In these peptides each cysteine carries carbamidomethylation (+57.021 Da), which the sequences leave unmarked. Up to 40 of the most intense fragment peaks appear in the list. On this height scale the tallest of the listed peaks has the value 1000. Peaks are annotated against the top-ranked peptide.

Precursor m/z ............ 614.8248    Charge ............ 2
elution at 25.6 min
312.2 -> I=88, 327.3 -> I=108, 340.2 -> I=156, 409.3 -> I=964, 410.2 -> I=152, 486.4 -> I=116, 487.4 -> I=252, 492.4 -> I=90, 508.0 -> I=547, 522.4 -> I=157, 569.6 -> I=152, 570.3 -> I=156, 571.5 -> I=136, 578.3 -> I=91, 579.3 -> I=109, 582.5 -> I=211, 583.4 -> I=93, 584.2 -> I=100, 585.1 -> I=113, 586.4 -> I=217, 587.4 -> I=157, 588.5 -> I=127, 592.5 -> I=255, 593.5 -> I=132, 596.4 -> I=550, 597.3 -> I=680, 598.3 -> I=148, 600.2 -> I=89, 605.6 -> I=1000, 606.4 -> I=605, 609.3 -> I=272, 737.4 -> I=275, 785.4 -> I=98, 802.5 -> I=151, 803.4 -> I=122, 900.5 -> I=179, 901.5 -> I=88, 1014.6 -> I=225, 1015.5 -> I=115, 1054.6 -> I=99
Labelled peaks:
mz,ion
409.3,y3 +PHR
522.4,y4 +L
609.3,y5 +S
737.4,y6 +Q
900.5,y7 +Y
1014.6,y8 +N
508.0,y8²⁺
492.4,b4
1054.6,b9
802.5,b7-H2O
312.2,y2 or b3-NH3
605.6,parent-H2O²⁺
410.2,y3 M+1
901.5,y7 M+1
1015.5,y8 M+1
Shortlist:
#1 TLNYQSLPHR (99%)
Calculated monoisotopic mass: 1227.6360 Da; Matched intensity: 47%; Bond coverage: 7 of 9; Neutral mass: 1227.635 Da

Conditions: Recorded for this sample: run type: standard; material: synthetic tryptic peptide pool. MS/MS on Orbitrap Fusion ETD, fragmentation by CID. The fragment scans are low resolution (about ±0.5 m/z). Sample: chemically synthesised peptides.